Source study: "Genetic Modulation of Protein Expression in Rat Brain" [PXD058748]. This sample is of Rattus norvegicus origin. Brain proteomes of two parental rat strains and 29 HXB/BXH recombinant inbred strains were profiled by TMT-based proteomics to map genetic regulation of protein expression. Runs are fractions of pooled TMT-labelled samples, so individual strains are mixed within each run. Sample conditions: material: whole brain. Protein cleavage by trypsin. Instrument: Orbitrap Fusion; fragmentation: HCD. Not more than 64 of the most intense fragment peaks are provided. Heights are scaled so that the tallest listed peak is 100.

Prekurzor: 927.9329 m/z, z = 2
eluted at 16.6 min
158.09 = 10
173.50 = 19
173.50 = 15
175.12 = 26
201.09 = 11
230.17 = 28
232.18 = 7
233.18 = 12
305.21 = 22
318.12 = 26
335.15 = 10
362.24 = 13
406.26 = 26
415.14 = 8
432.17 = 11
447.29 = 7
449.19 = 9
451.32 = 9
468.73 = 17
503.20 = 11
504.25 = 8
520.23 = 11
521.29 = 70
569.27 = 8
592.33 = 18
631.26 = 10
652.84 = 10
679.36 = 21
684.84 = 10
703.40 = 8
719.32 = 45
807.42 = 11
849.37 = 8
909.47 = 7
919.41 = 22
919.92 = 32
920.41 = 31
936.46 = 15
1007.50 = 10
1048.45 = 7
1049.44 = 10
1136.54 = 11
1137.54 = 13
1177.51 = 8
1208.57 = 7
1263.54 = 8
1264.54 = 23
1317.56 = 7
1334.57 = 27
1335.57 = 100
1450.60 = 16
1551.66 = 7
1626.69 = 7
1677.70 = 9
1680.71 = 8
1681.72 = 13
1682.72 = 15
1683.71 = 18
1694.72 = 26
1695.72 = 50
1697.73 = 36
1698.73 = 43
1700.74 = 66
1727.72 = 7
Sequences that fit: {"[+304.2071]-TDASQEAEAQANC[+57.0215]R": "99%"}
Modified residues: a TMTpro tag on the N-terminus and carbamidomethylation on C13 | Formula: C66[13C]7H120N22[15N]2O30S | Theoretical neutral mass: 1853.8498 Da | Precursor mass error: +0.8 ppm | Explained intensity: 38% | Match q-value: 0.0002 | Residues whose order the peaks leave open: A9-Q10
Peak assignments: y1 175.12 | y2 335.15 | y3 449.19 | y4 520.23 | y6 719.32 | y8 919.41 | y9 1048.45 | y11 1263.54 | y12 1334.57 | b1 406.26 | b2 521.29 | b3 592.33 | b4 679.36 | b5 807.42 | b6 936.46 | b7 1007.50 | b8 1136.54 | y1-NH3 158.09 | y2-NH3 318.12 | y3-NH3 432.17 | y4-NH3 503.20 | y5-NH3 631.26 | y12-NH3 1317.56 | cleaved tag 305.21 | b8 isotope 1137.54